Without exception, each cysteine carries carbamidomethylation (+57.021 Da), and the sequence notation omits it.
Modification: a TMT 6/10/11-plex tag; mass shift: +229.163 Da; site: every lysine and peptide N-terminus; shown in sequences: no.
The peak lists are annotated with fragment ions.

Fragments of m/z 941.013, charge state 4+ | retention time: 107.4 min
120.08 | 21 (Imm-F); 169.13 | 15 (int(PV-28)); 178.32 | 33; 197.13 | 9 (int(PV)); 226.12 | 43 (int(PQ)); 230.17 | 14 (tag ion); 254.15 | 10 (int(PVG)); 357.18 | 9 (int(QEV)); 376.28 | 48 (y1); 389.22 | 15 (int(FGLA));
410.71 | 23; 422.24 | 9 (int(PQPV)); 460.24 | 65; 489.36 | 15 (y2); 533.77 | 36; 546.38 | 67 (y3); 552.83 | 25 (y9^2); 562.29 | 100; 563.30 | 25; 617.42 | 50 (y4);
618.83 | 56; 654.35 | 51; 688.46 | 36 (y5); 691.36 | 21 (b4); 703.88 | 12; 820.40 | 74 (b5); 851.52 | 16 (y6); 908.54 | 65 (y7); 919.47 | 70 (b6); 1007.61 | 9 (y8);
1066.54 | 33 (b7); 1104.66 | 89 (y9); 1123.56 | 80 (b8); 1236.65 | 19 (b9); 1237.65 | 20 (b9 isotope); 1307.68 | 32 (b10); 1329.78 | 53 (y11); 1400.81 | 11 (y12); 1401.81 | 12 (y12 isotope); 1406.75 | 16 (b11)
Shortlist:
1. DAFQEVFGLAVVVGEAGQSNIAPQPVGYAAGLK (prob. 99%)
Modifications: only the fixed ones
Formula: C166[13C]8H272N40[15N]2O50
Intensity explained: 71%
Bonds covered: 19 of 32

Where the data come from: Species of origin: Homo sapiens. Experimental condition: material: cultured cells. The protein sample was treated with trypsin for digestion. Precursors were fragmented using HCD; instrument: Orbitrap Fusion Lumos.